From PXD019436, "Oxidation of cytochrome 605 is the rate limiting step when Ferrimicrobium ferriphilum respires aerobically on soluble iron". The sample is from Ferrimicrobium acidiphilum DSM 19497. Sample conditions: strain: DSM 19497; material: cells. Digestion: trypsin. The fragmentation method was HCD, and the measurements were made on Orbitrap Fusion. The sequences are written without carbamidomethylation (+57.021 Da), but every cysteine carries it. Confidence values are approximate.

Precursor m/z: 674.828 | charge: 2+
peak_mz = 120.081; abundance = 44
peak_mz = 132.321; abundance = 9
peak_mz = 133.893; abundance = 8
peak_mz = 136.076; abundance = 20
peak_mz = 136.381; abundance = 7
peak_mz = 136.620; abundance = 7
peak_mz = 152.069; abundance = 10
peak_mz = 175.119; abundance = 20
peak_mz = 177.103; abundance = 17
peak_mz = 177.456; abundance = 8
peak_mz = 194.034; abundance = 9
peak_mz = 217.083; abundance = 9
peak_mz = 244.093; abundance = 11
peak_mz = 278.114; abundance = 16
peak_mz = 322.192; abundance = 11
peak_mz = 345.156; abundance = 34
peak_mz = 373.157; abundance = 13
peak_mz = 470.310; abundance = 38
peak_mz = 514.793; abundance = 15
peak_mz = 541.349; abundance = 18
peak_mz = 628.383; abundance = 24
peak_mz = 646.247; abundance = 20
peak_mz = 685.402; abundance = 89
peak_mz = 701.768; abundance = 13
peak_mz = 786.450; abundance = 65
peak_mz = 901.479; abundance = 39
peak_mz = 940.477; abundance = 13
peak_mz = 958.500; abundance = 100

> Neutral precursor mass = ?
It is 1347.641 Da, since (m/z − 1.00728) × 2 gives that value.

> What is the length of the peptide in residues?
It has 14 residues.

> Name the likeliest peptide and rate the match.
EGGFGDTGSAPVVR - very strong

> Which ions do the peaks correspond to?
175.119 y1, 470.310 y4, 541.349 y5, 628.383 y6, 685.402 y7, 786.450 y8, 901.479 y9, 958.500 y10, 244.093 b3, 940.477 y10-H2O, 373.157 b4-H2O, 646.247 b7-H2O, 217.083 DT internal, 120.081 immonium F